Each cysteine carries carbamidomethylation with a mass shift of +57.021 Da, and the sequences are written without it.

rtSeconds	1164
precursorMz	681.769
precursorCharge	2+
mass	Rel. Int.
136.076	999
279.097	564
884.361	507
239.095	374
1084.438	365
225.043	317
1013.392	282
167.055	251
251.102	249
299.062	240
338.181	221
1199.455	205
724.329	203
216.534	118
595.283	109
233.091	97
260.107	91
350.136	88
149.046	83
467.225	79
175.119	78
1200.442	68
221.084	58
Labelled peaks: Y immonium 136.076 | y1 175.119 | a2 251.102 | b2 279.097 | y2 338.181 | b3 350.136 | y3 467.225 | y4 595.283 | y5 724.329 | y6 884.361 | y7 1013.392 | y8 1084.438 | y9 1199.455
Likeliest peptide: YDAECEQEYR
Chance of being right: 0.99
PTMs: only the fixed ones
Explained intensity: 70%
Cleavages seen: 9 of 9
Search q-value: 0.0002
Precursor neutral mass: 1361.523 Da

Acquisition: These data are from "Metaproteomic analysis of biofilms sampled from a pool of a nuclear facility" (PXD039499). Experimental condition: organism: biofilm bacterial community (Sphingomonas, Caulobacter, Acidovorax); material: biofilm scraped from pool wall; setting: storage pool for radioactive materials in a nuclear facility. The digesting enzyme was trypsin. The data come from Q Exactive HF.